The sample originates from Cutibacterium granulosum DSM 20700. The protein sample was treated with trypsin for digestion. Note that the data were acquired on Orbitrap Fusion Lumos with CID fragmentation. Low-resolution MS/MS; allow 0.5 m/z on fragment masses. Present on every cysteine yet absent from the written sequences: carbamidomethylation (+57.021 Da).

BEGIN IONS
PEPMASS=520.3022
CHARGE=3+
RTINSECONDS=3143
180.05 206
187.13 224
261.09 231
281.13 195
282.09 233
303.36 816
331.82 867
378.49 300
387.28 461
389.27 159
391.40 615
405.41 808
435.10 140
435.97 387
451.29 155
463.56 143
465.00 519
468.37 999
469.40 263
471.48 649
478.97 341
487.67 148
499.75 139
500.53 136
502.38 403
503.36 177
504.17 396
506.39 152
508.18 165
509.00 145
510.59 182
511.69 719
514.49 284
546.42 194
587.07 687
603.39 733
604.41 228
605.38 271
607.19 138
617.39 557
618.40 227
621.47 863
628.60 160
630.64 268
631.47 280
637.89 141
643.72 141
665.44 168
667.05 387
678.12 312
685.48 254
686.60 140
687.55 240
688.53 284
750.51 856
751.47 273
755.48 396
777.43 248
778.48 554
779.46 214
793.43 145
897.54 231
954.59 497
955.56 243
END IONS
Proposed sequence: RLVVHGFFTDIVR
ID confidence: near certain
Elemental formula: C73H115N21O17 | Theoretical neutral mass: 1557.8780 Da | Matched intensity: 44% | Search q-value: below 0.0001 | Neutral mass: 1557.885 Da
Assignments:
303.36: b5++
331.82: b6++
387.28: y3+
405.41: b7++
468.37: b4+
469.40: b4+ M+1
478.97: b8++
502.38: y4+
503.36: y4+ M+1
514.49: precursor-H2O+++
546.42: y9++
587.07: b10++
603.39: y5+
604.41: y5+ M+1
605.38: b5+
643.72: b11++
750.51: y6+
751.47: y6+ M+1
897.54: y7+
954.59: y8+
955.56: y8+ M+1